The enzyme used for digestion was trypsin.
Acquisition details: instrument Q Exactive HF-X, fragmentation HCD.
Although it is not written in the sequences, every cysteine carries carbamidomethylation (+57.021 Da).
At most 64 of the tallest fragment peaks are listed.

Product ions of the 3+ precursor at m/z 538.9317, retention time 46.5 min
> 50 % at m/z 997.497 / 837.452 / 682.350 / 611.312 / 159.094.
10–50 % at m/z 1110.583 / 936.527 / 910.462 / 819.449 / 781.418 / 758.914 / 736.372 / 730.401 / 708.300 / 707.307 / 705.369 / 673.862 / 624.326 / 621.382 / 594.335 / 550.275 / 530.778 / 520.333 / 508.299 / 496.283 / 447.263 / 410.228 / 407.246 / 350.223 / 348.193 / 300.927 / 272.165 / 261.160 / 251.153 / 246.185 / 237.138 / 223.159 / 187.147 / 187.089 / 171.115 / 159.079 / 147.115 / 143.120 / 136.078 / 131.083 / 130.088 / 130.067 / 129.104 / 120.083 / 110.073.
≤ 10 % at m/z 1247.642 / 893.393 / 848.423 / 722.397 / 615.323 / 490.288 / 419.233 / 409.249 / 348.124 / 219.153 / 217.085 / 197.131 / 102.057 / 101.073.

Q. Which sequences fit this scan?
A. KNDSFDWQFVSNK [near certain, 99%]

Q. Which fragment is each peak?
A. y1 = 147.115; y2 = 261.160; y2²⁺ = 131.083; y3 = 348.193; y4 = 447.263; y5 = 594.335; y6 = 722.397; b6 = 707.307; b7 = 893.393; y1-H2O = 129.104; y1-NH3 = 130.088; y6-NH3 = 705.369; imm Q = 101.073; imm F = 120.083; imm W = 159.094